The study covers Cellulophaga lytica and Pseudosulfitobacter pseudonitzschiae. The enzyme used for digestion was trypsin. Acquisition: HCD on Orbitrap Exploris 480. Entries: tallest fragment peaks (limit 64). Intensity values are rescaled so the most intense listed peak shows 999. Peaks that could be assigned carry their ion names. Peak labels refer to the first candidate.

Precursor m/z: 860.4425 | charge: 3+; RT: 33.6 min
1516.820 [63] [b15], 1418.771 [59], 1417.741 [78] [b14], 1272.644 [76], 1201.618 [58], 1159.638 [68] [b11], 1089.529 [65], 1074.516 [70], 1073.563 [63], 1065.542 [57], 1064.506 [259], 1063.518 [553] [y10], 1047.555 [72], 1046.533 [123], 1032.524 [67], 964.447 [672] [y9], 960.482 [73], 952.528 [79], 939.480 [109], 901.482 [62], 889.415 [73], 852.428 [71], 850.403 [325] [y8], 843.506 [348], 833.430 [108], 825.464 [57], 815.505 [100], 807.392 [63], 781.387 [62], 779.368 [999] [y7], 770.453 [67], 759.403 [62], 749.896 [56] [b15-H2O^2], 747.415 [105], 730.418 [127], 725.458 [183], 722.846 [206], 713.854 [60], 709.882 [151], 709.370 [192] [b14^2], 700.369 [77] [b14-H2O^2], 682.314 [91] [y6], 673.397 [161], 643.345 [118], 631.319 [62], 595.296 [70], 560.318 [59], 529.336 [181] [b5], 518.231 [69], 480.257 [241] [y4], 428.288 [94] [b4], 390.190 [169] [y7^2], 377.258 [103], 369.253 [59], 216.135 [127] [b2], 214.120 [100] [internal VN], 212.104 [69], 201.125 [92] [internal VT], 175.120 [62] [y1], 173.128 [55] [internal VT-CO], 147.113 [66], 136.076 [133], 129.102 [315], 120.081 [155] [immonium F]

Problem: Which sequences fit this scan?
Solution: SKLVTPFGTDISNGVVNAPSDGFTR - 99%

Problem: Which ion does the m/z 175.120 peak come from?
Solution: The signal at m/z 175.120 is annotated y1: the last residue (R), charge 1+.